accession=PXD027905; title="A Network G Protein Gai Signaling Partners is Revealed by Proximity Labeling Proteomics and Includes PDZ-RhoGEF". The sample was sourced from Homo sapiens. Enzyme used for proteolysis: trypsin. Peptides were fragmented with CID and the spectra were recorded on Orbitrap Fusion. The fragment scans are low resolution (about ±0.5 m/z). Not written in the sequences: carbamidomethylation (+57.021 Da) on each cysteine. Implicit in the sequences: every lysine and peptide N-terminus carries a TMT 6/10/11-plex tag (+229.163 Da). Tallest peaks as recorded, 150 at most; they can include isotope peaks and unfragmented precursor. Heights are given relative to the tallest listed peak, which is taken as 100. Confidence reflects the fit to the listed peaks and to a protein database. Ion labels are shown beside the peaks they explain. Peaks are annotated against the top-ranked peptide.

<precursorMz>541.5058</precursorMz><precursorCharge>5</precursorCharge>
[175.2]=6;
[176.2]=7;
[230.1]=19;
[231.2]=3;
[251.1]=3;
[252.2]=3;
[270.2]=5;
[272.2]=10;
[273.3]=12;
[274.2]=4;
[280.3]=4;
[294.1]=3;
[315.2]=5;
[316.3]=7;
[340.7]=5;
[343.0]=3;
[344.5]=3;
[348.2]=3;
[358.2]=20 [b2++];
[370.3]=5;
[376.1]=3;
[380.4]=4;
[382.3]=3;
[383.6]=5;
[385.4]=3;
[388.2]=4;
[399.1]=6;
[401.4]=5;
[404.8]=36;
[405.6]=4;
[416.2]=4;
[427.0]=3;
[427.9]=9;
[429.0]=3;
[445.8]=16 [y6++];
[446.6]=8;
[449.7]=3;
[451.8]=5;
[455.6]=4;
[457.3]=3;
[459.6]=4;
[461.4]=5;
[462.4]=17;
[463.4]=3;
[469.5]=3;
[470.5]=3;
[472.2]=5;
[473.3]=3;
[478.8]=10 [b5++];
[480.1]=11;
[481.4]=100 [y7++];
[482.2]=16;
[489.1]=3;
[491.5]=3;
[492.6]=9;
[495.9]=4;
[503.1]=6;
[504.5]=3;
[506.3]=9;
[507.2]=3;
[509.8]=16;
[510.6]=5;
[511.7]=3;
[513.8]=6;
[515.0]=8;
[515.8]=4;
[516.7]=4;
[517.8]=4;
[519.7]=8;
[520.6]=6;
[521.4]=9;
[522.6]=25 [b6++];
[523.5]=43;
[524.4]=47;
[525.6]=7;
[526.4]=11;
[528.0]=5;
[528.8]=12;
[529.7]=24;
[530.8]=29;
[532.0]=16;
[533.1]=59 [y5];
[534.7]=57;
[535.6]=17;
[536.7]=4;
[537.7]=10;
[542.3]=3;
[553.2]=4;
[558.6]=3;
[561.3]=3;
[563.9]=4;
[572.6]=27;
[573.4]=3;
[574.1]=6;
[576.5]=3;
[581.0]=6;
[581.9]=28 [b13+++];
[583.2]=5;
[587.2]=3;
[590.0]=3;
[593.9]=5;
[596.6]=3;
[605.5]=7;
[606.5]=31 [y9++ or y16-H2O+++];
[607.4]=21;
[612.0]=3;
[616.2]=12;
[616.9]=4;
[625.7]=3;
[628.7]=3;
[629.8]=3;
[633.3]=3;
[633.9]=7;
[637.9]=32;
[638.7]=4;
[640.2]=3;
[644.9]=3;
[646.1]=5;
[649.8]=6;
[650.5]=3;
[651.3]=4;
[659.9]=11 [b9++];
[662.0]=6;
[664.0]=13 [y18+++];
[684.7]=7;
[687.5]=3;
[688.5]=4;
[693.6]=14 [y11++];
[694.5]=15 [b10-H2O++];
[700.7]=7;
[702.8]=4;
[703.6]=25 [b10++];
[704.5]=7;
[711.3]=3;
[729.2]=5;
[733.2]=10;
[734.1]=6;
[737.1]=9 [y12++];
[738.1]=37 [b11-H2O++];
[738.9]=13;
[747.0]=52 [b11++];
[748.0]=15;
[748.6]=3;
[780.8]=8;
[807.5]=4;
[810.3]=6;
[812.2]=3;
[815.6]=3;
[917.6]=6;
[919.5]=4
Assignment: KQPGSSTSSSSHLAKPSSSR [secure]
Modifications: only the fixed ones | Elemental formula: C105[13C]12H198N31[15N]3O38 | Monoisotopic mass: 2702.4920 Da | Precursor mass error: +0.2 ppm | Bonds covered: 10 of 19 | Protein: ORC ubiquitin ligase 1 (OBI1, Q5W0B1) | Location: 300-319 | Organism: Homo sapiens